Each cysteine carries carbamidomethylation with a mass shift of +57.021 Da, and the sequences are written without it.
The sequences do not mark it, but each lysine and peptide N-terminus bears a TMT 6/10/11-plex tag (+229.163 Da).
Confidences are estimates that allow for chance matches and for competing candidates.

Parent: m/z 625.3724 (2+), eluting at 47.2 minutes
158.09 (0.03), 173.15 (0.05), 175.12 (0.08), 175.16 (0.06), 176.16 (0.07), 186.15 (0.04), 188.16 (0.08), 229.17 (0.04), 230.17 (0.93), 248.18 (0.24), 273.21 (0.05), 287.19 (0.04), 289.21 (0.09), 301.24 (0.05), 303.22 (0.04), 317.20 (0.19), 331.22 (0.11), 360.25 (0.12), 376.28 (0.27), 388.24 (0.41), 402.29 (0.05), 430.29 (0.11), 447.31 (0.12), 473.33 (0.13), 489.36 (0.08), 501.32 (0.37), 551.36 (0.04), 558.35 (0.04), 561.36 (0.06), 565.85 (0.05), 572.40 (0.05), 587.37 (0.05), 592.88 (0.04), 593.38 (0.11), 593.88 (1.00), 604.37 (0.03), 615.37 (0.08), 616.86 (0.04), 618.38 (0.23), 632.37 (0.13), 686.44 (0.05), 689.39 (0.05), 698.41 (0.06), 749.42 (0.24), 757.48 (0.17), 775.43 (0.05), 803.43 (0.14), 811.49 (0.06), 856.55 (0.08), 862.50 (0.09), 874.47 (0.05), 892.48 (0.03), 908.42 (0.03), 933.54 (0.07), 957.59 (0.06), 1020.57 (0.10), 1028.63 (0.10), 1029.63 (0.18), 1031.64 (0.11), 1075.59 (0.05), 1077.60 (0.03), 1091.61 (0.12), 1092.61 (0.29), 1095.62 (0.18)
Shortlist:
1. SAIMGNAK, 99%
Calculated monoisotopic mass: 1248.7266 Da; Error: +2.9 ppm; Backbone bonds with an ion: 7 of 7; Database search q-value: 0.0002; Observed mass: 1248.730 Da; Termini: one end was not made by the enzyme; Order taken from the database: none
Fragment assignments: 230.17 is whole tag | 289.21 is a1 | 317.20 is b1 | 360.25 is a2 | 376.28 is y1 | 388.24 is b2 | 430.29 is y2-NH3 | 447.31 is y2 | 473.33 is a3 | 501.32 is b3 | 561.36 is y3 | 604.37 is a4 | 616.86 is parent-NH3++ | 618.38 is y4 | 632.37 is b4 | 689.39 is b5 | 749.42 is y5 | 775.43 is a6 | 803.43 is b6 | 862.50 is y6 | 874.47 is b7 | 933.54 is y7

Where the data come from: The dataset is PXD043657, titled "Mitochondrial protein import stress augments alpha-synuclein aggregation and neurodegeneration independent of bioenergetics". Taxon: Mus musculus. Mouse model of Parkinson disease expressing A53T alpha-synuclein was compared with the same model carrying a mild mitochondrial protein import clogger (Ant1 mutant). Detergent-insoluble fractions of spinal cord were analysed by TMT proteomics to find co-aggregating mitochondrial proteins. Recorded for this sample: material: spinal cord, Triton X-100 insoluble fraction; extract: 0.5% Triton X-100 insoluble fraction. Protein digestion was performed with trypsin. MS instrument: Orbitrap Fusion Lumos.